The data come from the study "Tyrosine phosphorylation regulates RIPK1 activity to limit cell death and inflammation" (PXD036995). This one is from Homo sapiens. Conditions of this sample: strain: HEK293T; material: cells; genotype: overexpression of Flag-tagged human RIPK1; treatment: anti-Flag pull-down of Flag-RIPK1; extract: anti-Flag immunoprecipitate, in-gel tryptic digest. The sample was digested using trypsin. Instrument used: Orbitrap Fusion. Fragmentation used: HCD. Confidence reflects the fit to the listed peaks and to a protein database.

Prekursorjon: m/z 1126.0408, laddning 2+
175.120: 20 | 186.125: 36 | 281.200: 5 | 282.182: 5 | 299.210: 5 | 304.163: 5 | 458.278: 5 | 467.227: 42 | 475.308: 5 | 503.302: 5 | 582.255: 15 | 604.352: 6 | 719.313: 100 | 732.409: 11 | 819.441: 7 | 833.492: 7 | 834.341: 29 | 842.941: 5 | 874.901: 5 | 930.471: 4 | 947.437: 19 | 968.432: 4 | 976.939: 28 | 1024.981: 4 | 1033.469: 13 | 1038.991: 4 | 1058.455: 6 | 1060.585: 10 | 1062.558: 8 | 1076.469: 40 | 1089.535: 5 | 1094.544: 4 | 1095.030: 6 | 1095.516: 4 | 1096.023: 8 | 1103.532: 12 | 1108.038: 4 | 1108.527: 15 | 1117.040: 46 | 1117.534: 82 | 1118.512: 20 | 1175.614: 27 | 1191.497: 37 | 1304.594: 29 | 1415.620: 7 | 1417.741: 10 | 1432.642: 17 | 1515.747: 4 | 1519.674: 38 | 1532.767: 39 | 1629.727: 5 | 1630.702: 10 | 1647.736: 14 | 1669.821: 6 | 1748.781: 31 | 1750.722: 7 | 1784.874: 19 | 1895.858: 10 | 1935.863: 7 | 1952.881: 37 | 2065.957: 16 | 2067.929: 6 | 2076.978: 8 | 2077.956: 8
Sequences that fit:
- [+57.0215]-KLGFTQSQIDEIDHDYER - 60%
- K[+57.0215]LGFTQSQIDEIDHDYER - 30%
Source protein: Receptor-interacting serine/threonine-protein kinase 1 (RIPK1, Q13546)
Residues: 604-621
Taxon: Homo sapiens
Explained peaks, assuming the first: y1 (175.120), b1 (186.125), b2-H2O (281.200), b2-NH3 (282.182), b2 (299.210), y2 (304.163), y3 (467.227), a4 (475.308), b4 (503.302), y4 (582.255), b5 (604.352), y5 (719.313), b6 (732.409), b7 (819.441), y6 (834.341), y14²⁺ (874.901), b8-NH3 (930.471), y7 (947.437), y16-NH3²⁺ (968.432), y16²⁺ (976.939), b17²⁺ (1038.991), y8-H2O (1058.455), b9 (1060.585), y8 (1076.469), parent-H2O²⁺ (1117.040), parent-NH3²⁺ (1117.534), b10 (1175.614), y9 (1191.497), y10 (1304.594), y11-NH3 (1415.620), b12 (1417.741), y11 (1432.642), b13-NH3 (1515.747), y12 (1519.674), b13 (1532.767), y13-H2O (1629.727), y13-NH3 (1630.702), y13 (1647.736), b14 (1669.821), y14 (1748.781), b15 (1784.874), y15 (1895.858), y16-NH3 (1935.863), y16 (1952.881), y17 (2065.957), b17 (2076.978)